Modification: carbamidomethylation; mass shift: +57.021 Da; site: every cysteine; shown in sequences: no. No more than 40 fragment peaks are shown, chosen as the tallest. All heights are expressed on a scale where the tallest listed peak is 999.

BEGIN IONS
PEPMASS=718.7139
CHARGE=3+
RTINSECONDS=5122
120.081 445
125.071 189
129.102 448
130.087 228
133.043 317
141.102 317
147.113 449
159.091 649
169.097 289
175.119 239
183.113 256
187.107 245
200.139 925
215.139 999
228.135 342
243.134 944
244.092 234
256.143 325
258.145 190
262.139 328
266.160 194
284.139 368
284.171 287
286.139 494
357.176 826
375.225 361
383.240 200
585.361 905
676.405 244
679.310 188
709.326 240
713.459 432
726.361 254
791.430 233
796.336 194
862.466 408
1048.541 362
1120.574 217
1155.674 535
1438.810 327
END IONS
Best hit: LENIMDPWSQQVKPILDK, probability 99%
Formula: C97H156N24O29S
Calculated mass: 2153.1191 Da
Bonds covered: 9 of 17
Protein match: Amine oxidase (Aoc1l3, Q6WIZ7)
Location: 640-657
Interpreted peaks: y1 147.113; y2 262.139; y3 375.225; y5 585.361; y6 713.459; y10 1155.674; y12 1438.810; b2 243.134; b3 357.176; y1-H2O 129.102; y1-NH3 130.087; a2 215.139; NI-CO internal 200.139; NI internal 228.135; EN internal 244.092; PW-CO internal 256.143; PW internal 284.139; PWSQQV internal 726.361; imm. W 159.091

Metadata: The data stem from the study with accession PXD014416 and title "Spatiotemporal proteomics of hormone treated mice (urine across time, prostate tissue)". Sampled organism(s): Mus musculus. Experimental condition: material: prostate; treatment: untreated; time: 8 weeks. Protein digestion was performed with trypsin. Instrument = Q Exactive; fragmentation = HCD.